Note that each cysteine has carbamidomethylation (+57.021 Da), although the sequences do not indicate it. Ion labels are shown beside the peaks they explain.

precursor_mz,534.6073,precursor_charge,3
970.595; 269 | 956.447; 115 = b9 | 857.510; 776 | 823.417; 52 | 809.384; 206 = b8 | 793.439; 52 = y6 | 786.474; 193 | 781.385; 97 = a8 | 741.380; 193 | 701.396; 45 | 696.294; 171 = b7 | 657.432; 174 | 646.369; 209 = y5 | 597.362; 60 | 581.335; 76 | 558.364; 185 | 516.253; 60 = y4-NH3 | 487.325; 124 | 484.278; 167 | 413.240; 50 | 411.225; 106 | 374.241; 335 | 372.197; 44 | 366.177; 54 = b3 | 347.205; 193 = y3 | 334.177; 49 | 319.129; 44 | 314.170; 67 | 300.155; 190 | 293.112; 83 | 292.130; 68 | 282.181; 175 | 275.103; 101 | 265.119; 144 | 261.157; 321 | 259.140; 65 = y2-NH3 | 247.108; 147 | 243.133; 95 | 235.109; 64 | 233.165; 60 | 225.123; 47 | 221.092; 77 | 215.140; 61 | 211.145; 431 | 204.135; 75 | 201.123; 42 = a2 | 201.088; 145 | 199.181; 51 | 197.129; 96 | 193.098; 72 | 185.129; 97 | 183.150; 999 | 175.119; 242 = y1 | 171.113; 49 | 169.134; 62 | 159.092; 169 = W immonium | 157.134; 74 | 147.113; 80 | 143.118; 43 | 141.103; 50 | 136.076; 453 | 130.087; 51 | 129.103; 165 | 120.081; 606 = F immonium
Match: VEHSEGGLFLWATR
Estimated probability: 90%
Explained intensity: 23% | Bonds covered: 6 of 13 | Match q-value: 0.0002 | Protein: LL-diaminopimelate aminotransferase (dapL1, A0ABY3YSN7) | Position in protein: 295-308 | Order not fixed by the main ion series: V1-H3, S4-G7, L10-W11, A12-T13

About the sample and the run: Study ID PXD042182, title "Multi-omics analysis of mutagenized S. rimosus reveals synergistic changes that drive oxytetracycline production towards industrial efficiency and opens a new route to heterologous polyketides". The material is from Streptomyces rimosus subsp. rimosus. Conditions of this sample: material: cells. Digested with trypsin. Instrument: Q Exactive HF. These are deconvoluted peaks, so an ion of higher charge, the precursor included, can appear at its 1+ m/z.